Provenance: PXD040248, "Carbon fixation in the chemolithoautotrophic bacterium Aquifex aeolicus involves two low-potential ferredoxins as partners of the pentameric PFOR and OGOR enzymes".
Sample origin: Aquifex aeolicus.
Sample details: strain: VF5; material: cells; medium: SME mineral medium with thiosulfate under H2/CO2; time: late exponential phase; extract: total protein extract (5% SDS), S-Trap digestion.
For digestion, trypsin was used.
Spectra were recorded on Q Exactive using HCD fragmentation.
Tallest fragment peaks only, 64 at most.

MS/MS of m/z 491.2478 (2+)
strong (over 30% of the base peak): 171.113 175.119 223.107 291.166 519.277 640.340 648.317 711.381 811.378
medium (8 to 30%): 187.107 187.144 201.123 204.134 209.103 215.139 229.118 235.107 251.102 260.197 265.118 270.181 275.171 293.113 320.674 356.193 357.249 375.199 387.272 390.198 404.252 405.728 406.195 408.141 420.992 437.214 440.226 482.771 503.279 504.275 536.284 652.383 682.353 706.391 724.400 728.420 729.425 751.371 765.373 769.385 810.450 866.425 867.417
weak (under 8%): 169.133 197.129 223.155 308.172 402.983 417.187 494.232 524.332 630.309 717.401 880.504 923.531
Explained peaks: y2 +GK = 204.13, y3 +S = 291.17, y4 +I = 404.25, y5 +D = 519.28, y6 +E = 648.32, y7 +Y = 811.38, y7++ = 406.20, b2 +GI = 171.11, y2-NH3 = 187.11, y6-H2O = 630.31, int(YED) = 408.14
Peptide: GIYEDISGK
Conf.: high
Lower-ranked matches: none
Modifications: none | Calculated monoisotopic mass: 980.4815 Da | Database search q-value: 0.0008 | From protein: Molybdopterin adenylyltransferase (mog, O66472) | Residues: 20-28 | Observed mass: 980.481 Da | Stretches of unproven order: G1-I2, G8-K9